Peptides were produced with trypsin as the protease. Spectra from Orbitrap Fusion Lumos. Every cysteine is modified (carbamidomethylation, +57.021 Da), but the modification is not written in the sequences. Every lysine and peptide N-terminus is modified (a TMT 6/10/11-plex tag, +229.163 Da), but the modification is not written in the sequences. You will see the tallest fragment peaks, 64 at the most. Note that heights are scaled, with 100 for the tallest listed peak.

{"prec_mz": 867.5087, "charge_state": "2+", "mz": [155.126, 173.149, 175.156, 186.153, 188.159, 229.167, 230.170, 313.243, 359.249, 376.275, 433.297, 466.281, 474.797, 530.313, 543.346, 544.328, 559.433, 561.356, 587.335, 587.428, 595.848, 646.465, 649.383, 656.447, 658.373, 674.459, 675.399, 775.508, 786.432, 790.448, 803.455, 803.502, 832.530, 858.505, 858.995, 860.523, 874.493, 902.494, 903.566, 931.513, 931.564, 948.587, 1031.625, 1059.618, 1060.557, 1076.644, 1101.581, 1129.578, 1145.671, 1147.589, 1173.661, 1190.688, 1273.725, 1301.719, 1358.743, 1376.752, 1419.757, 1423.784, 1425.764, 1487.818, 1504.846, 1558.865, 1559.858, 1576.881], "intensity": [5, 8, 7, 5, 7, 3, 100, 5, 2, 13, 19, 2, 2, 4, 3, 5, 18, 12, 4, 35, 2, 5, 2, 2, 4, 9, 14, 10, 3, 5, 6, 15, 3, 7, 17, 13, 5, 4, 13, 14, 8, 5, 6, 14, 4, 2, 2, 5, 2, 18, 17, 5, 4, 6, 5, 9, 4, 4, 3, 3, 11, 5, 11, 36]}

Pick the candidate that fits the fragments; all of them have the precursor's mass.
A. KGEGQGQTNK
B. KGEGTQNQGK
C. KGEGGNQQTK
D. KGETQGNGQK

KGEGTQNQGK, option B.

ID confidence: 99%
Assigned peaks: 376.275 [y1]; 433.297 [y2]; 561.356 [y3]; 675.399 [y4]; 803.455 [y5]; 1147.589 [y9]; 587.428 [b1]; 931.564 [b5]; 466.281 [b5++]; 1059.618 [b6]; 530.313 [b6++]; 1173.661 [b7]; 587.335 [b7++]; 1301.719 [b8]; 1358.743 [b9]; 359.249 [y1-NH3]; 543.346 [y3-H2O]; 544.328 [y3-NH3]; 658.373 [y4-NH3]; 786.432 [y5-NH3]; 1129.578 [y9-H2O]; 559.433 [a1]; 903.566 [a5]; 1031.625 [a6]; 1145.671 [a7]; 1273.725 [a8]; 858.505 [precursor-H2O++]; 858.995 [precursor-NH3++]; 230.170 [whole tag]